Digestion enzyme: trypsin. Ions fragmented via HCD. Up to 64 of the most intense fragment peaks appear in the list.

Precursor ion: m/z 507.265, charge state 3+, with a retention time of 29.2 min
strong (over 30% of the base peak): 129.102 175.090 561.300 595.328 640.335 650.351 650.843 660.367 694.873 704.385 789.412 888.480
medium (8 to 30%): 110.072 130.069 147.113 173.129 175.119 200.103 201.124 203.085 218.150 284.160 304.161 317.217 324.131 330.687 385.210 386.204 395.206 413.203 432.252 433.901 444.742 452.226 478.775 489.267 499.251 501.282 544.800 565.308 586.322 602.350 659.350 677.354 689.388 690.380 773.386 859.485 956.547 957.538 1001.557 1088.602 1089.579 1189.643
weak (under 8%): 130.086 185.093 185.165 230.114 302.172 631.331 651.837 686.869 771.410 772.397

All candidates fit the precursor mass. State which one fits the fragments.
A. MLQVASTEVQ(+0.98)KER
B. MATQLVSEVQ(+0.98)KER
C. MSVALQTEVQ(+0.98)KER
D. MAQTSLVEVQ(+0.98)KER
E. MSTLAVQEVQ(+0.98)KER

Select D (MAQTSLVEVQ(+0.98)KER).

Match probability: 0.99
Fragment matches:
y1 175.119
y2 304.161
y3 432.252
y4 561.300
y5 660.367
y5++ 330.687
y6 789.412
y6++ 395.206
y7 888.480
y7++ 444.742
y8 1001.557
y8++ 501.282
y9 1088.602
y9++ 544.800
y10 1189.643
y10++ 595.328
y11++ 659.350
y12++ 694.873
b2 203.085
y6-H2O 771.410
y6-H2O++ 386.204
y10-H2O++ 586.322
y11-H2O++ 650.351
y11-NH3++ 650.843
a2 175.090
int(SL-CO) 173.129
int(AQ) 200.103
int(SL) 201.124
int(QT) 230.114
int(TSL-H2O) 284.160
int(TSL) 302.172